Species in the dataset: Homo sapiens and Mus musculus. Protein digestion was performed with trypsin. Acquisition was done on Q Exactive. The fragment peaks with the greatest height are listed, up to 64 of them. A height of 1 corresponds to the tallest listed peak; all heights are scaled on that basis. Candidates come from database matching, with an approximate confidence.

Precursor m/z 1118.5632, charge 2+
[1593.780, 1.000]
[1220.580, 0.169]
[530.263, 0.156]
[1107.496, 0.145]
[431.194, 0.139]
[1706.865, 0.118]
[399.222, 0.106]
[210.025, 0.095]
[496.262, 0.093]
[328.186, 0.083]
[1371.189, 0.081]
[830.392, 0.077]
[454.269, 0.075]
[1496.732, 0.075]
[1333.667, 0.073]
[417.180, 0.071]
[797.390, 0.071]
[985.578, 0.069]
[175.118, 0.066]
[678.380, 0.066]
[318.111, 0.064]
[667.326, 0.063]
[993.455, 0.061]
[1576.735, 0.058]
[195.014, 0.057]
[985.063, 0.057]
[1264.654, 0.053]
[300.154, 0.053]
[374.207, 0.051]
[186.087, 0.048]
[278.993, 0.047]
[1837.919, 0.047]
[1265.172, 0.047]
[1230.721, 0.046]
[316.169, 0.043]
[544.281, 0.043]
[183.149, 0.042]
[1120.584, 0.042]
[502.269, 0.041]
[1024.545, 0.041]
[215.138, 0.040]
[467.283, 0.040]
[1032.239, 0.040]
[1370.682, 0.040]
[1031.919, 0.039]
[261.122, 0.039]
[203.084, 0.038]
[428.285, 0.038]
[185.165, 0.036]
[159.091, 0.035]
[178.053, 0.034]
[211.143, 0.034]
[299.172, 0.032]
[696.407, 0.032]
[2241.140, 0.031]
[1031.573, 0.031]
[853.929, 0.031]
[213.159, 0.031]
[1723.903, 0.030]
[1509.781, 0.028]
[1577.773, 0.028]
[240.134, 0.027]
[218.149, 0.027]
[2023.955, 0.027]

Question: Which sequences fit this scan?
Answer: VLDAMLPYLINYYGNPHSR
Match confidence: 99%

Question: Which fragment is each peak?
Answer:
| m/z | ion |
|---|---|
| 175.118 | y1+ |
| 183.149 | LP-CO internal |
| 185.165 | a2+ |
| 203.084 | AM internal |
| 211.143 | LP internal |
| 213.159 | b2+ |
| 261.122 | PY internal |
| 300.154 | LDA internal |
| 316.169 | AML internal |
| 318.111 | DAM internal |
| 328.186 | b3+ |
| 374.207 | LPY internal |
| 399.222 | b4+ |
| 431.194 | LDAM internal |
| 496.262 | y4+ |
| 502.269 | a5+ |
| 530.263 | b5+ |
| 667.326 | y6+ |
| 797.390 | y13++ |
| 830.392 | y7+ |
| 853.929 | y14++ |
| 993.455 | y8+ |
| 1107.496 | y9+ |
| 1220.580 | y10+ |
| 1333.667 | y11+ |
| 1496.732 | y12+ |
| 1576.735 | y13-NH3+ |
| 1593.780 | y13+ |
| 1706.865 | y14+ |
| 1837.919 | b16+ |
| 2023.955 | y17+ |

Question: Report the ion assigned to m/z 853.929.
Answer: That peak, m/z 853.929, is y14++: the last 14 residues (LPYLINYYGNPHSR), charge 2+.

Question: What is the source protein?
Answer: Cysteine desulfurase (NFS1, Q9Y697, Homo sapiens), residues 73 to 91.